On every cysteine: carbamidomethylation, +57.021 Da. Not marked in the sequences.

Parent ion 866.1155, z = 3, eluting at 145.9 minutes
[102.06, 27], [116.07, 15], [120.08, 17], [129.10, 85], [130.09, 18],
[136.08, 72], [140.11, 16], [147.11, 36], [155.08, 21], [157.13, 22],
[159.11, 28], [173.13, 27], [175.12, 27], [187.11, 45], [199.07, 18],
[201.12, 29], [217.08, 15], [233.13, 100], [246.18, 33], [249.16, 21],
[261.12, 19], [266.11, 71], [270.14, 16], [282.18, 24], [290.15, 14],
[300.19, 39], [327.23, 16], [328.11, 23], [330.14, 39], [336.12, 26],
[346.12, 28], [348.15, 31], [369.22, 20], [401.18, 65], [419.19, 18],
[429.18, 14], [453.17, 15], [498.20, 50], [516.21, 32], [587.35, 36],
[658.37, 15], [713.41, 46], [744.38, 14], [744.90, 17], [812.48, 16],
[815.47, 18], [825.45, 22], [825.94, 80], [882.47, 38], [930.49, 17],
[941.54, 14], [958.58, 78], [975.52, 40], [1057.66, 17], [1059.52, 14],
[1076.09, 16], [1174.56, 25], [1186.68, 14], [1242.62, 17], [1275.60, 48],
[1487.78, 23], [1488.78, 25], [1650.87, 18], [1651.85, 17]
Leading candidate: EGPYSISVLYGDEEVPRSPFKVK, strong, 90%
Elemental formula: C119H182N28O37
Error: +1.0 ppm
Explained intensity: 51%
Bonds covered: 10 of 22
Protein's organism: Homo sapiens
Residues the ladder does not order: E1-I6, S7-V8, G11-D12, P16-K21
Ions assigned: a1 at 102.06, Imm-F at 120.08, y1-H2O at 129.10, y1-NH3 at 130.09, Imm-Y at 136.08, y1 at 147.11, y2 at 246.18, b3-H2O at 266.11, int. ISV-H2O at 282.18, int. ISV at 300.19, int. PYS-H2O at 330.14, int. YGD at 336.12, int. PYS at 348.15, b4-H2O at 429.18, b5-H2O at 516.21, y11^2 at 658.37, int. PRSPFK at 713.41, y13^2 at 744.38, y14^2 at 825.94, y15^2 at 882.47, y8 at 958.58, y17^2 at 975.52, y9 at 1057.66, y10 at 1186.68, y13 at 1487.78, y13 13C at 1488.78, y14 at 1650.87

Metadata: Organism(s): Homo sapiens. The sample: material: peripheral blood mononuclear cells; treatment: inflammatory stimulation plus dexamethasone; extract: nuclear proteins; method: Q Exactive LC-MS/MS. Enzyme used for proteolysis: trypsin. How were the ions fragmented? By HCD.